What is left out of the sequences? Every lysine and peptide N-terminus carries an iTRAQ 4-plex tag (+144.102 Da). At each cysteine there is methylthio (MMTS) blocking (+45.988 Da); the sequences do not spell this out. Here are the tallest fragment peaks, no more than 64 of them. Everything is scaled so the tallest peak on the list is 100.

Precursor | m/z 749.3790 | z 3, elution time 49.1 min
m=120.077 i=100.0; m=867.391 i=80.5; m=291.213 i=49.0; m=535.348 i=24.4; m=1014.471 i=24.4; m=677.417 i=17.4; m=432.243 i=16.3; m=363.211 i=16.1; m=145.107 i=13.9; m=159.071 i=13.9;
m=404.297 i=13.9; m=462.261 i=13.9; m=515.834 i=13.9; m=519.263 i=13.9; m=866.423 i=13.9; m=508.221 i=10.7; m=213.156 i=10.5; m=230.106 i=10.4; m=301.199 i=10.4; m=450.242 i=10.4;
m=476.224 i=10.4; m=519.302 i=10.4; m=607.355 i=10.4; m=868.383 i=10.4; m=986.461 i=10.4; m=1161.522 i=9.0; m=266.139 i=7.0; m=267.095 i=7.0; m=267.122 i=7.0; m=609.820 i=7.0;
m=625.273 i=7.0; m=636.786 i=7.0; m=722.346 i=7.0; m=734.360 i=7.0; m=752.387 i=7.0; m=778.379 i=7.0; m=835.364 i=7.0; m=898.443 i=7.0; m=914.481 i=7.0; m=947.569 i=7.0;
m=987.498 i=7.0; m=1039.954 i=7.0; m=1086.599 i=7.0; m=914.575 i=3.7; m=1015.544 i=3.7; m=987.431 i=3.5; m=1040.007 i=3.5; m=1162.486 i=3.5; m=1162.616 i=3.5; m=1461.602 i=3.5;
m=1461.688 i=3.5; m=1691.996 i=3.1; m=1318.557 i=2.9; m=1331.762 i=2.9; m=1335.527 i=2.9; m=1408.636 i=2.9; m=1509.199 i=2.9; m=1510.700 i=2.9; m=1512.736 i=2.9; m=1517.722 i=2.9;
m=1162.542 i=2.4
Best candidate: FASSQSDFFSSFSAAMIK (99%)
PTMs: only the fixed ones
Formula: C97[13C]6H152N22[15N]2O30S
Theoretical neutral mass: 2245.0969 Da
Precursor mass error: +8.1 ppm
Bonds covered: 9 of 17
Organism: Corchorus olitorius
Stretches of unproven order: F1-A2, S4-D7, S10-S13
Ions assigned: 120.077 immonium F, 145.107 tag ion, 291.213 y1, 363.211 b2, 404.297 y2, 432.243 b3-H2O, 450.242 b3, 519.263 b4-H2O, 535.348 y3, 677.417 y5, 734.360 b6-H2O, 867.391 b7, 986.461 a8, 1014.471 b8, 1161.522 b9, 1318.557 b11-NH3

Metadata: Organism(s): Corchorus olitorius. ECM proteins extracted with CaCl2 buffer from seedlings, acetone washed, trypsin digested, iTRAQ 4-plex labelled, pooled, SCX fractionated into 8 fractions, nanoLC-MS/MS on TripleTOF 6600 in IDA mode. The peptides result from digestion with trypsin. MS instrument: TripleTOF 6600.